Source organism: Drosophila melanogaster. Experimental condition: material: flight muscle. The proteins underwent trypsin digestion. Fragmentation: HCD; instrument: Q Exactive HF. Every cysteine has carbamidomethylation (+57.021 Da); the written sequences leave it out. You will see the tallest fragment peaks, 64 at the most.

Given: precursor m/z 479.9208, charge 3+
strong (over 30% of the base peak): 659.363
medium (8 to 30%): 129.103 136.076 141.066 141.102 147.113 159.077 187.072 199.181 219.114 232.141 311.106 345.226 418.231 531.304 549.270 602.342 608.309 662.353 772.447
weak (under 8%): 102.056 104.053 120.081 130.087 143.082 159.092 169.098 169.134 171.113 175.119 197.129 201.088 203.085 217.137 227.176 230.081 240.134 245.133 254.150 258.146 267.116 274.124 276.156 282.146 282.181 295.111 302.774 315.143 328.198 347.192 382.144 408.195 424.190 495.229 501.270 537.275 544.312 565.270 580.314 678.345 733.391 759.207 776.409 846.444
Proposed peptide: YM[+15.9949]ILAPAIMAAEK, near certain
Elemental formula: C65H108N14O18S2; Precursor error: -0.1 ppm; Bonds covered: 11 of 12; Protein: Isoform 11e of Myosin heavy chain, muscle (Mhc, P05661-13); Stretches of unproven order: Y1-M2
Annotated peaks: imm(E) at 102.056, imm(M) at 104.053, y1-H2O at 129.103, y1-NH3 at 130.087, imm(Y) at 136.076, y1 at 147.113, internal APA at 240.134, y2-H2O at 258.146, internal MAA at 274.124, y2 at 276.156, internal LAP at 282.181, b2 at 311.106, y3 at 347.192, y4 at 418.231, b3 at 424.190, b4 at 537.275, b5-CH4SO at 544.312, y5 at 549.270, a5 at 580.314, b5 at 608.309, y6 at 662.353, y7 at 733.391, b7 at 776.409